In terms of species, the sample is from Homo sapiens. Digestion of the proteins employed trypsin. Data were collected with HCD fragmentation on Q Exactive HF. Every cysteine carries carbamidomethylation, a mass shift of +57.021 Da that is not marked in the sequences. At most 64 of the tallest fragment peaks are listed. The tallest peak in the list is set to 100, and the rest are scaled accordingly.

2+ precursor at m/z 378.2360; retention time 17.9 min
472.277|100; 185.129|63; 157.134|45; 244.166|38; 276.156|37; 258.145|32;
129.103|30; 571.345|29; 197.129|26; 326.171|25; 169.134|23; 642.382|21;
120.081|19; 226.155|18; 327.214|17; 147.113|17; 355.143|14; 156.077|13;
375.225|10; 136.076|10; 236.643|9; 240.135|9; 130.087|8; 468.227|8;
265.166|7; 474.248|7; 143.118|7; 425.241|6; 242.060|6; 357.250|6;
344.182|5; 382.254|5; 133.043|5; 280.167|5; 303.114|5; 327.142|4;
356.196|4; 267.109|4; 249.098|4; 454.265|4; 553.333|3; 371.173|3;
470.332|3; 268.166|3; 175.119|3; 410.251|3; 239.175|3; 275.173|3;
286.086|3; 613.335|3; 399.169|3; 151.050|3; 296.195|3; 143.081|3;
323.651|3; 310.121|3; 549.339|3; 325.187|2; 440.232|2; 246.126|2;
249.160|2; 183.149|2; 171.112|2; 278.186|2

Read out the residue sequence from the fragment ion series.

The 2+ precursor ion, m/z 378.2360, has neutral mass 754.457 Da.

y ions read from the C-terminal end; the starting point is water plus a proton (19.018):
y1 147.113: +128.095 = K
y2 276.156: +129.043 = E
y3 375.225: +99.069 = V
y4 472.277: +97.052 = P
y5 571.345: +99.068 = V
y6 642.382: +71.037 = A
The gap from the last y ion to the whole peptide (MH+) is 113.08, which corresponds to L/I

The matched sequence, LAVPVEK, has a theoretical mass of 754.459 Da. Telling L from I takes more than these masses.

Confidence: 0.99
Assigned peaks: 472.28 y4+; 185.13 b2+; 157.13 a2+; 276.16 y2+; 258.15 y2-H2O+; 129.10 y1-H2O+; 571.35 y5+; 197.13 internal-VP; 326.17 internal-PVE; 169.13 internal-VP-CO; 642.38 y6+; 147.11 y1+; 375.23 y3+; 236.64 y4++; 130.09 y1-NH3+; 143.12 internal-AV-CO; 425.24 internal-VPVE; 454.27 y4-H2O+; 553.33 y5-H2O+; 268.17 internal-AVP; 296.20 internal-VPV; 171.11 internal-AV